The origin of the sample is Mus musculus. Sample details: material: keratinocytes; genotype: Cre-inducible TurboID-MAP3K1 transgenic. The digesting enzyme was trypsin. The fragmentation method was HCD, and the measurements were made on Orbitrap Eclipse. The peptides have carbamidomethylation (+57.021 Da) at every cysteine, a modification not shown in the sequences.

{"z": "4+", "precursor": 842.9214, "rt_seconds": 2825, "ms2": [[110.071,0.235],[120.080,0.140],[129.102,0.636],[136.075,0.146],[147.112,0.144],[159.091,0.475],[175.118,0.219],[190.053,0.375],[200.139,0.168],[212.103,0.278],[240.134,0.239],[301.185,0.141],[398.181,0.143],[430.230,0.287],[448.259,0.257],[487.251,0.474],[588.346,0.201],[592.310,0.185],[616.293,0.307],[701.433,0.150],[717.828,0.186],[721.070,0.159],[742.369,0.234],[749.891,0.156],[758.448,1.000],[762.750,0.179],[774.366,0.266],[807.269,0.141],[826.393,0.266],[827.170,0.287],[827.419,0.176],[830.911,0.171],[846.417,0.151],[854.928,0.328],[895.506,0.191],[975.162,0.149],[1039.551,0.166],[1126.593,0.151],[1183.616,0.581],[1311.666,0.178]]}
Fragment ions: 758.448 [y7], 1183.616 [y12], 159.091 [immonium W], 190.053 [b1], 854.928 [y16++], 212.103 [int(PN)], 774.366 [b12++], 448.259 [y8++], 110.071 [immonium H], 175.118 [y1], 588.346 [y5], 895.506 [y8], 717.828 [b11++], 592.310 [y12++], 1311.666 [y13], 830.911 [b13++], 1039.551 [y10], 846.417 [y16-NH3++], 1126.593 [y11], 701.433 [y6], 398.181 [b9+++]
Proposed peptide: [Acetyl]-M[Oxidation]EKEEETTRELLLPNWQGSGSHGLTIAQR, 0.99
Chemical formula: C143H230N42O50S; Theoretical neutral mass: 3367.6467 Da; Cleavages seen: 14 of 28; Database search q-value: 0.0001; Source protein: AHNAK nucleoprotein (Ahnak, E9Q616); Residues: 1-29; Precursor neutral mass: 3367.656 Da